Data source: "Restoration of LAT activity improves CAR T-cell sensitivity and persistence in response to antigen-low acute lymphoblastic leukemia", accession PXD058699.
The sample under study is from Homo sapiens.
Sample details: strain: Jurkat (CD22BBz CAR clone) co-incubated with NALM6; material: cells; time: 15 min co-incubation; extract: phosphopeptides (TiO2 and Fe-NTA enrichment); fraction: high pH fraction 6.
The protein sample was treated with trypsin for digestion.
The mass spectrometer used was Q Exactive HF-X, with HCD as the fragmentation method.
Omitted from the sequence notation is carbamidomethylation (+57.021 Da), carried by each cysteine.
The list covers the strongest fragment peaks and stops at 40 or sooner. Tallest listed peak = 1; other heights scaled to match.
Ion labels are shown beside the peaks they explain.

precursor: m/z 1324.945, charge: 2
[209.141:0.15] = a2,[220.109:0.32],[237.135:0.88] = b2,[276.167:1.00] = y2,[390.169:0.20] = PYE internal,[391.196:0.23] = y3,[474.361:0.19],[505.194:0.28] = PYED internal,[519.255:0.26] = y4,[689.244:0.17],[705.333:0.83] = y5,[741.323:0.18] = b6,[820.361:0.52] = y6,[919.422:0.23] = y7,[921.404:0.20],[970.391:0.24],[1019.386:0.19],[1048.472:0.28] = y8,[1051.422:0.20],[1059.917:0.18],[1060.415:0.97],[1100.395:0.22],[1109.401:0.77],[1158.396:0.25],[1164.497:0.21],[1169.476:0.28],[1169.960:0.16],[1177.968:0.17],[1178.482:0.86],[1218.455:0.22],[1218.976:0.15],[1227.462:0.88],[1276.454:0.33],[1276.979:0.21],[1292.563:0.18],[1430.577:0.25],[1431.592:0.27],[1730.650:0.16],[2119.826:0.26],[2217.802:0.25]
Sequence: VHPYEDS[Phospho]DS[Phospho]S[Phospho]EDEVDWQDTR
Match confidence: 90%
Monoisotopic mass: 2647.8666 Da
Share of listed intensity explained: 37%
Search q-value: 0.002
Neutral mass: 2647.875 Da